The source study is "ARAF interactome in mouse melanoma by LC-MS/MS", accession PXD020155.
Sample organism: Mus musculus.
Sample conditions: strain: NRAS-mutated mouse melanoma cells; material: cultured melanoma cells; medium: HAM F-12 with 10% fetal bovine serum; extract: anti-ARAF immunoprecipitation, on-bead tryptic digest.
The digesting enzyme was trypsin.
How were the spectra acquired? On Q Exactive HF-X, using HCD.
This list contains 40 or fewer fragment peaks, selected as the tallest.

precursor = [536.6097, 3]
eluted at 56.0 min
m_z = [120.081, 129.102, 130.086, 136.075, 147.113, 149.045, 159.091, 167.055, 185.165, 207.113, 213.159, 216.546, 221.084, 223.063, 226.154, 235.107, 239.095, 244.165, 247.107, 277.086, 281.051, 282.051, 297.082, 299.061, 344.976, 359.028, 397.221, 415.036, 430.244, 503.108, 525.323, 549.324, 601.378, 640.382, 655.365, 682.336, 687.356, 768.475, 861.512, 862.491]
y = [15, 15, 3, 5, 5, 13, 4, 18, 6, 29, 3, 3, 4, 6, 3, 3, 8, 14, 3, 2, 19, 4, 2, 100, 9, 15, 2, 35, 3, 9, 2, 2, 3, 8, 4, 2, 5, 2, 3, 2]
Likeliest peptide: SFM[Oxidation]ETEVKPLWPK (99%)
Chemical formula: C75H114N16O21S
Error: +0.5 ppm
Matched intensity: 30%
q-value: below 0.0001
Protein: Ubinuclein-2 (Ubn2, Q80WC1)
Position in protein: 626-638
Organism: Mus musculus
Measured neutral mass: 1606.807 Da
Order not shown by the fragments: S1-F2, M3-E4, T5-V7, P9-L10
Labelled peaks: 207.113 = a2, 129.102 = y1-H2O, 120.081 = F immonium, 244.165 = y2, 640.382 = y5, 147.113 = y1, 687.356 = y11²⁺, 159.091 = W immonium, 655.365 = y11-CH4SO²⁺, 130.086 = y1-NH3, 430.244 = y3, 235.107 = b2, 226.154 = y2-H2O, 397.221 = internal PLW, 768.475 = y6, 549.324 = y9²⁺